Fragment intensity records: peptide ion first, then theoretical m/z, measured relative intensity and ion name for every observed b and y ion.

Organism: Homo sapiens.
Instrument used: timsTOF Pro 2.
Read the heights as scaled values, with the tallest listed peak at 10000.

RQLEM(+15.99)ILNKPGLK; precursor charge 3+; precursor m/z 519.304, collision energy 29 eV
285.17 | 2891 [b(2)+]
337.67 | 6836 [b(5)++]
394.21 | 6328 [b(6)++]
414.27 | 6562 [y(4)+]
515.31 | 3281 [y(9)++]
527.29 | 3828 [b(4)+]
542.37 | 4531 [y(5)+]
579.83 | 4883 [y(10)++]
648.86 | 10000 [b(11)++]
656.41 | 9883 [y(6)+]
674.33 | 3203 [b(5)+]
705.40 | 7578 [b(12)++]
769.49 | 4648 [y(7)+]
787.41 | 5352 [b(6)+]
882.58 | 4023 [y(8)+]
900.50 | 4453 [b(7)+]
1014.54 | 3984 [b(8)+]

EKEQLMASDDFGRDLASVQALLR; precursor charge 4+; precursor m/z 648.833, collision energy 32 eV
288.20 | 3850 [y(2)+]
401.29 | 5117 [y(3)+]
429.26 | 8027 [y(8)++]
472.32 | 3804 [y(4)+]
515.25 | 3850 [b(4)+]
574.25 | 6196 [b(10)++]
600.38 | 10000 [y(5)+]
628.33 | 4365 [b(5)+]
649.88 | 8779 [y(12)++]
699.45 | 4507 [y(6)+]
723.41 | 6055 [y(13)++]
780.93 | 3992 [y(14)++]
786.48 | 6431 [y(7)+]
811.86 | 6714 [b(14)++]
830.41 | 2771 [b(7)+]
838.44 | 4414 [y(15)++]
857.52 | 4602 [y(8)+]
868.40 | 7417 [b(15)++]
881.96 | 9248 [y(16)++]
903.92 | 6572 [b(16)++]
917.44 | 3755 [b(8)+]
917.48 | 5869 [y(17)++]
947.44 | 7935 [b(17)++]
970.60 | 7793 [y(9)+]
996.97 | 7510 [b(18)++]
1147.49 | 3428 [b(10)+]

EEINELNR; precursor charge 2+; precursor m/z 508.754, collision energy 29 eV
259.09 | 1864 [b(2)+]
289.16 | 1586 [y(2)+]
372.18 | 2030 [b(3)+]
402.25 | 4827 [y(3)+]
531.29 | 6245 [y(4)+]
615.26 | 1405 [b(5)+]
645.33 | 10000 [y(5)+]
758.42 | 4519 [y(6)+]
887.46 | 1043 [y(7)+]

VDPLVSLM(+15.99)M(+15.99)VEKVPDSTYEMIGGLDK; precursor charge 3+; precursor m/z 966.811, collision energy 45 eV
425.24 | 7578 [b(4)+]
524.31 | 6787 [b(5)+]
611.34 | 3152 [b(6)+]
713.33 | 10000 [y(13)++]
733.39 | 4182 [y(7)+]
826.91 | 9395 [y(15)++]
843.43 | 7515 [b(15)++]
937.47 | 7695 [b(17)++]
1014.49 | 6665 [y(18)++]
1144.55 | 6787 [y(20)++]
1188.06 | 5698 [y(21)++]
1237.60 | 6182 [y(22)++]
1246.61 | 3940 [b(11)+]
1328.60 | 3516 [y(12)+]
1342.67 | 8423 [y(24)++]
1374.70 | 2788 [b(12)+]
1425.66 | 6426 [y(13)+]